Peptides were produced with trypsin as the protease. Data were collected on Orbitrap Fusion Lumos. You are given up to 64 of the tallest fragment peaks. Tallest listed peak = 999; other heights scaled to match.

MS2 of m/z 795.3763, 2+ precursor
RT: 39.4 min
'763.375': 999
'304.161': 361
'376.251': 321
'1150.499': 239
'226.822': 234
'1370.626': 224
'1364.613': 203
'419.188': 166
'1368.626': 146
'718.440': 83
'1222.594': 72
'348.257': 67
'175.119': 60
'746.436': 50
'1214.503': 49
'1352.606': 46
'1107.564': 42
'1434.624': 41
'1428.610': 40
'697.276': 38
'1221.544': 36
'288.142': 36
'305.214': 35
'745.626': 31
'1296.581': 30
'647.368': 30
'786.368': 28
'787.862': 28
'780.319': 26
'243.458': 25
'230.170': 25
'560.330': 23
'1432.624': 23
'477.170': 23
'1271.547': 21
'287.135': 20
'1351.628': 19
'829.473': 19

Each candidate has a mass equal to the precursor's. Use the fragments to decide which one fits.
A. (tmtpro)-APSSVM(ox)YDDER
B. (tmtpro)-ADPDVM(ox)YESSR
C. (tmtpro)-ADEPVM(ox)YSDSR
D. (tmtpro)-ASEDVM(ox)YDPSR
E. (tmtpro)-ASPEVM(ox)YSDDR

A
The counts of b and y ions that match are 9 for A, 3 for B, 3 for C, 3 for D and 4 for E.

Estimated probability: 0.99
Ions assigned:
y1	175.119
y2-17	287.135
y2	304.161
cleaved tag	305.214
a1	348.257
b1	376.251
y3	419.188
b3	560.330
b4	647.368
y5	697.276
a5	718.440
b5	746.436
precursor-64(2+)	763.375
y6-64	780.319
precursor-18(2+)	786.368
b6-64	829.473
b8-64	1107.564
y10-64	1150.499
y10	1214.503
b9-64	1222.594
b10-64	1351.628